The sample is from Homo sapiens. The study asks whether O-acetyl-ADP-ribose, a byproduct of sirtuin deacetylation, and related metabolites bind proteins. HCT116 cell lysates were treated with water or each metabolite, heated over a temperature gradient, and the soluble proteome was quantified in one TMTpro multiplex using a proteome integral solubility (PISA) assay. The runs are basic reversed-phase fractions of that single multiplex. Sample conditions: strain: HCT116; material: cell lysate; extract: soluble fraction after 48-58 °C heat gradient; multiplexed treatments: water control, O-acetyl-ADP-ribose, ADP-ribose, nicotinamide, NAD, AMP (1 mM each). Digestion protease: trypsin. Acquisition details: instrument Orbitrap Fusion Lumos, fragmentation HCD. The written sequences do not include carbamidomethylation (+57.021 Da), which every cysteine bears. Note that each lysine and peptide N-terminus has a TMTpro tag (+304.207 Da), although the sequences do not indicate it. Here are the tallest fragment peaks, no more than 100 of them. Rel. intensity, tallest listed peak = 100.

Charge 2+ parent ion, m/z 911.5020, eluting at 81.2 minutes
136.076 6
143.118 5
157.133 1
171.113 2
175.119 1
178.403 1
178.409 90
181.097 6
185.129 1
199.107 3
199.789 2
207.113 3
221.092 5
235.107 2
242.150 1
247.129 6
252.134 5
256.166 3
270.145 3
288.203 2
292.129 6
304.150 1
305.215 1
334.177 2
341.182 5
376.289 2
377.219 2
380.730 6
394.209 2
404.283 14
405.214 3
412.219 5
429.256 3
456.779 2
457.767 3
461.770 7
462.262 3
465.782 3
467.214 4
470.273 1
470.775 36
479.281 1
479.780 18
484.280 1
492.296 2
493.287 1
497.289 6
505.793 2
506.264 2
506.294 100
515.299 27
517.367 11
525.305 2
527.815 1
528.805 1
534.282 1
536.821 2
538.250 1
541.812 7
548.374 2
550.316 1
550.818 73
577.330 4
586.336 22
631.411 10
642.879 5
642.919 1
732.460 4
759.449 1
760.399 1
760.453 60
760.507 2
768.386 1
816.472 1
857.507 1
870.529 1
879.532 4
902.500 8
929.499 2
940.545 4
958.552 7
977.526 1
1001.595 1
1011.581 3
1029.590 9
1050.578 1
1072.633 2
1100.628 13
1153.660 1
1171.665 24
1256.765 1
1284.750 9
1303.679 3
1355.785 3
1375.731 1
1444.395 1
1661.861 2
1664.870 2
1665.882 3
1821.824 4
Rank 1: VINEPTAAALAYGLD
How sure: almost certain
PTMs: only the fixed ones | Molecular formula: C76[13C]7H133N17[15N]2O26 | Monoisotopic mass: 1820.9845 Da | Mass error: +2.7 ppm | Intensity explained: 32% | Bond coverage: 13 of 14 | Taxon: Homo sapiens | Cleavage: one end was not made by the enzyme | Residues whose order the peaks leave open: L14-D15
Fragment matches: [(247.13, "y2"), (304.15, "y3"), (467.21, "y4"), (538.25, "y5"), (404.28, "b1"), (517.37, "b2"), (631.41, "b3"), (760.45, "b4"), (857.51, "b5"), (958.55, "b6"), (1029.59, "b7"), (1100.63, "b8"), (1171.67, "b9"), (1284.75, "b10"), (1355.79, "b11"), (940.55, "b6-H2O"), (1011.58, "b7-H2O"), (1153.66, "b9-H2O"), (376.29, "a1"), (732.46, "a4"), (1001.60, "a7"), (1072.63, "a8"), (902.50, "parent-H2O^2+"), (252.13, "int PTA-H2O"), (256.17, "int AAL"), (270.15, "int PTA"), (292.13, "int AYG"), (334.18, "int YGL"), (341.18, "int PTAA"), (405.21, "int LAYG"), (412.22, "int PTAAA"), (525.31, "int PTAAAL"), (136.08, "imm. Y"), (305.22, "intact tag")]